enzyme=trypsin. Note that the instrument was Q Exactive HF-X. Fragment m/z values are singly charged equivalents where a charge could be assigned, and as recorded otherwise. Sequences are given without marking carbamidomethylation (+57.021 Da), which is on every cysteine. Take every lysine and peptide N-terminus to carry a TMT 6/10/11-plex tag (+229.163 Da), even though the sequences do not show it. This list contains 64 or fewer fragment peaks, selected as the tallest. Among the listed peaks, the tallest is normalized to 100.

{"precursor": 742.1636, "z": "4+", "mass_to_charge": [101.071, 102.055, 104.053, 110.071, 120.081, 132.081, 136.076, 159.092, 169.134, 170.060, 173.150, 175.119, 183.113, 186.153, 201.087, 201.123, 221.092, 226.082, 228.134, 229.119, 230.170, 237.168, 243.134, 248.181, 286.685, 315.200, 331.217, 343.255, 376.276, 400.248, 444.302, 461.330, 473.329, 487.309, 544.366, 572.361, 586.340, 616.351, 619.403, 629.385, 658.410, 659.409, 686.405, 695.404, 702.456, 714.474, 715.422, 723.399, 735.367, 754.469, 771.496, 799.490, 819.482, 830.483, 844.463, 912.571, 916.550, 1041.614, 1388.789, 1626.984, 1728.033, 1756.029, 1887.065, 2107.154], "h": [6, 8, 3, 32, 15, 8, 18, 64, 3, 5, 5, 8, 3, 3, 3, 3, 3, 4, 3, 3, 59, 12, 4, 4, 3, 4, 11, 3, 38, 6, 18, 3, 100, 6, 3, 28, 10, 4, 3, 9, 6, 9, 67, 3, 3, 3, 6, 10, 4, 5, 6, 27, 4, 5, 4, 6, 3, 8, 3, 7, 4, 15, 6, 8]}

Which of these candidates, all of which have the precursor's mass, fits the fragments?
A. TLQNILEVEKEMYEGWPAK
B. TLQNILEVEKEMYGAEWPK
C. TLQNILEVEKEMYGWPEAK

Option B, TLQNILEVEKEMYGAEWPK. Compare the matched b and y ions: 12 for A, 15 for B and 12 for C.

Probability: 0.99
Fragment matches: 473.329 y2, 686.405 b4, 159.092 immonium W, 230.170 cleaved tag, 376.276 y1, 572.361 b3, 799.490 b5, 136.076 immonium Y, 444.302 b2, 1756.029 b11, 237.168 y2²⁺, 331.217 b1, 659.409 y3, 102.055 immonium E, 2107.154 b14, 1041.614 b7, 1626.984 b10, 658.410 a4, 771.496 a5, 715.422 internal EVEK, 912.571 b6, 487.309 internal EK, 1887.065 b12, 101.071 immonium Q, 243.134 internal LE, 1728.033 a11, 616.351 internal EKE, 229.119 internal EV, 544.366 a3, 104.053 immonium M, 201.087 internal AE, 201.123 internal EV-CO, 228.134 internal NI, 221.092 internal YG